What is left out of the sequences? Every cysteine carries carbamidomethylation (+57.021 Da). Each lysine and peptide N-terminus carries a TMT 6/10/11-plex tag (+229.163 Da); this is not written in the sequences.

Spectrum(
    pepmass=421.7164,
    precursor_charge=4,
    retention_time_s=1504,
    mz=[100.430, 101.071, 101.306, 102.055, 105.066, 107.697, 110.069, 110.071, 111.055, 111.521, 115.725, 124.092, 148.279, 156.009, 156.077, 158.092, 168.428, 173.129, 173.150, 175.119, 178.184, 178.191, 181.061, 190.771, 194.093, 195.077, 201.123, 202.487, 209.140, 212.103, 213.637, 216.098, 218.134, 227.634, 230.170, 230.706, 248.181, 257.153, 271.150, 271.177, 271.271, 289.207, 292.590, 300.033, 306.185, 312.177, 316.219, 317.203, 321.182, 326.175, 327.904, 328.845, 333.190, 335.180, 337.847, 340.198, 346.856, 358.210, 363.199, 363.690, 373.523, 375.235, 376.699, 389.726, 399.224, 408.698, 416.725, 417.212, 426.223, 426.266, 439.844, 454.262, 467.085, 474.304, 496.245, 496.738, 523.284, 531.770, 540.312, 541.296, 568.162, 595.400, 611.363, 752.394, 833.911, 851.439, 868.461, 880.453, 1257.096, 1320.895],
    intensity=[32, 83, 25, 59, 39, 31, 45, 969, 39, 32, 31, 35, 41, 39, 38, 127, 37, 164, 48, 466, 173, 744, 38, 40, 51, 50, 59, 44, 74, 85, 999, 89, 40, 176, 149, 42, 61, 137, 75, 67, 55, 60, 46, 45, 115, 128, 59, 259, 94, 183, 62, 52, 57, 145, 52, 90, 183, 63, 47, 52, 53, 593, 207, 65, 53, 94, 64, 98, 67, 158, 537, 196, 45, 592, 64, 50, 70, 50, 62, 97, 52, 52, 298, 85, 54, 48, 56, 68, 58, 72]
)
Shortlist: {"SHSQM[Oxidation]QEHVSLR": "99%"}
Mods: oxidation on M5
Intensity explained: 51%
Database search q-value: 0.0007
Termini: one end was not made by the enzyme
Order taken from the database: Q6-E7, S10-L11
What each peak is: 175.119 -> y1; 375.235 -> y3; 474.304 -> y4; 611.363 -> y5; 306.185 -> y5 2+; 868.461 -> y7; 317.203 -> b1; 454.262 -> b2; 227.634 -> b2 2+; 541.296 -> b3; 271.150 -> b3 2+; 335.180 -> b4 2+; 408.698 -> b5 2+; 158.092 -> y1-NH3; 271.177 -> y2-NH3; 358.210 -> y3-NH3; 851.439 -> y7-NH3; 426.223 -> y7-NH3 2+; 523.284 -> b3-H2O; 326.175 -> b4-H2O 2+; 752.394 -> b5-CH4SO; 880.453 -> b6-CH4SO; 289.207 -> a1; 426.266 -> a2; 417.212 -> precursor-H2O 4+; 173.129 -> internal SL-CO; 201.123 -> internal SL; 216.098 -> internal SQ; 101.071 -> Imm-Q; 102.055 -> Imm-E; 110.071 -> Imm-H; 230.170 -> tag ion

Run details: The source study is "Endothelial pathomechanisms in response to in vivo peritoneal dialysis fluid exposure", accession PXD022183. Source species: Homo sapiens. Proteolytic enzyme: trypsin. How were the spectra acquired? On Q Exactive, using HCD.